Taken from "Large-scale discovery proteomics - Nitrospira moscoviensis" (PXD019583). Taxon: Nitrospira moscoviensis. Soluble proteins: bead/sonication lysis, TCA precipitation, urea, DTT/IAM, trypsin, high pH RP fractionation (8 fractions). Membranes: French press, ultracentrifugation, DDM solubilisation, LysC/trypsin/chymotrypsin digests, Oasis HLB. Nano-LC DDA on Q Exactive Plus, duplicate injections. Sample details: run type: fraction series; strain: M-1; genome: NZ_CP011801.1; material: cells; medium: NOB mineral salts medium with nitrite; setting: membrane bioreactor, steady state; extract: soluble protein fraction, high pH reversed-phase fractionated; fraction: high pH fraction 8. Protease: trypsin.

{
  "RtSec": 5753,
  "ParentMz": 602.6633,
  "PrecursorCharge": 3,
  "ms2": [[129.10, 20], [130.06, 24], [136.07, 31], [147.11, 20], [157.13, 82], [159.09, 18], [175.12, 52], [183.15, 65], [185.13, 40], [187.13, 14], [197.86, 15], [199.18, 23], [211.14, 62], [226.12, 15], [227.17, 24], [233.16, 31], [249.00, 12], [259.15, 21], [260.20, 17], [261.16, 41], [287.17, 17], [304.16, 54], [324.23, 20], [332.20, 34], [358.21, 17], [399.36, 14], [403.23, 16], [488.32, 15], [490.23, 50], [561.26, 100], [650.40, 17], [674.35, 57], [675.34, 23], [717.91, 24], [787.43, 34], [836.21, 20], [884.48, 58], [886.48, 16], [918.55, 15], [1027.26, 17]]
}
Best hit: ALFLAFTGTPLIAGEER [firm]
Molecular formula: C84H132N20O24; Precursor mass error: -2.4 ppm; Intensity explained: 66%; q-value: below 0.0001; Protein match: Type I restriction enzyme endonuclease subunit (NITMOv2_1464, A0A0K2GA96); Protein positions: 420-436; Species: Nitrospira moscoviensis; Stretches of unproven order: A1-L2, L4-T9, G14-E15
Fragment assignments: 175.12: y1, 304.16: y2, 490.23: y4, 561.26: y5, 674.35: y6, 787.43: y7, 884.48: y8, 185.13: b2, 332.20: b3, 157.13: a2, 183.15: internal PL-CO, 199.18: internal LI-CO, 211.14: internal PL, 227.17: internal LI, 233.16: internal LF-CO, 261.16: internal LF, 324.23: internal PLI